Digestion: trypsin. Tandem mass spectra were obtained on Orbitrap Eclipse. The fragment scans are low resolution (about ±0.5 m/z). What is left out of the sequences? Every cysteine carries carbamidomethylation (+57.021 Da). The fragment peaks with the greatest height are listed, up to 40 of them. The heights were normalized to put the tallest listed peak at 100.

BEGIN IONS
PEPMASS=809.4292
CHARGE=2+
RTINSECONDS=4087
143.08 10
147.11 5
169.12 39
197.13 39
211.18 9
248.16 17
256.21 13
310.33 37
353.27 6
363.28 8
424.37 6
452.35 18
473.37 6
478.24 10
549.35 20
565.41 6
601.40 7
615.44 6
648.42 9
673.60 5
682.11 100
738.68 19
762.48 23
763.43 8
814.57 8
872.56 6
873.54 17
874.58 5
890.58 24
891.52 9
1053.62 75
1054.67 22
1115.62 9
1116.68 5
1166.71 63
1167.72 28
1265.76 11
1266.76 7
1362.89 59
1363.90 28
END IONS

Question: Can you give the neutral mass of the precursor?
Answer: With 1.00728 as the proton mass, (m/z − 1.00728) × 2 = 1616.844 Da.

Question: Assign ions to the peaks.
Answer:
b2	143.08
y1	147.11
y2	248.16
b3	256.21
b4	353.27
y3	363.28
a5	424.37
b5	452.35
y4	478.24
y5	549.35
b6	565.41
y6	648.42
y12²⁺	682.11
y13²⁺	738.68
y7	762.48
y7 isotope	763.43
y8-H2O	872.56
y8-NH3	873.54
y8-NH3 isotope	874.58
y8	890.58
y8 isotope	891.52
y9	1053.62
y9 isotope	1054.67
y10	1166.71
y10 isotope	1167.72
y11	1265.76
y11 isotope	1266.76
y12	1362.89
y12 isotope	1363.90

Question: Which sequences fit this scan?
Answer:
1. AALPVLYQNVADDTK: 99%

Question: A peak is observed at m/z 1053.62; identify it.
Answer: m/z 1053.62 corresponds to y9, i.e. the last 9 residues (YQNVADDTK), charge 1+.